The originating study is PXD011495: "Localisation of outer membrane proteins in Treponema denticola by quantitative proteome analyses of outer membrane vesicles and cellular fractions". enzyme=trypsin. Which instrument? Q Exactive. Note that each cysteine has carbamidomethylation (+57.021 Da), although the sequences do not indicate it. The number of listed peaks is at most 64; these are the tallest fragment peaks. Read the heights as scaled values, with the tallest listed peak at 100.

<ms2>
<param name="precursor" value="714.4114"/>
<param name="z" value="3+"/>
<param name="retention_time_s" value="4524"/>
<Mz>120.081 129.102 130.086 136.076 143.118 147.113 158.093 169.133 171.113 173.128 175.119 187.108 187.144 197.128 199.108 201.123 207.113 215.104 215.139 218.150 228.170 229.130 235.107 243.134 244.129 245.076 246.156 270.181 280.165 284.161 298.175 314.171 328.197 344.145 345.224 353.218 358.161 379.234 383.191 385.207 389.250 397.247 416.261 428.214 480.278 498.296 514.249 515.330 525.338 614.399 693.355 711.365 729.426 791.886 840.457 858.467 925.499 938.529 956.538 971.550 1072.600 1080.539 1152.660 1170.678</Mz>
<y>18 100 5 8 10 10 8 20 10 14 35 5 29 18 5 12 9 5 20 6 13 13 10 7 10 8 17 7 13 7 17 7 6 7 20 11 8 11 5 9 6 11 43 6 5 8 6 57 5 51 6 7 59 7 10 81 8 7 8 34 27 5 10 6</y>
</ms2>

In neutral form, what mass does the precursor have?
2140.212 Da = 3 × (m/z − 1.00728).

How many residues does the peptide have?
The peptide is 21 residues long.

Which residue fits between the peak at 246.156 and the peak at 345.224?
gap=99.068; residue=valine (V); residue mass=99.068

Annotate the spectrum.
y8+ 858.467, y7+ 729.426, y5+ 515.330, y6+ 614.399, y4+ 416.261, y1+ 175.119, y9+ 971.550, int. LT-CO 187.144, y10+ 1072.600, int. PV-CO 169.133, int. LT 215.139, y3+ 345.224, int. PV 197.128, y2+ 246.156, int. PVT 298.175, int. VT-CO 173.128, int. PVT-H2O 280.165, y2-NH3+ 229.130, b2+ 228.170, int. VT 201.123, int. PVTV 397.247, int. VA 171.113, y8-H2O+ 840.457, b12-H2O+ 1152.660, int. VA-CO 143.118, int. DVVA 385.207, b10+ 956.538, int. IED 358.161, int. ED 245.076, y1-NH3+ 158.093, b10-H2O+ 938.529, int. EDV 344.145, int. DVV 314.171, int. IE 243.134, int. VVA 270.181, y3-NH3+ 328.197, b12+ 1170.678, int. DV 215.104, int. DV-CO 187.108, b5+ 525.338

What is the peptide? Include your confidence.
VKPVTVTGSSLTIEDVVAVAR
How sure: firm

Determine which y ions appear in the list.
y1, y2, y3, y4, y5, y6, y7, y8, y9 and y10.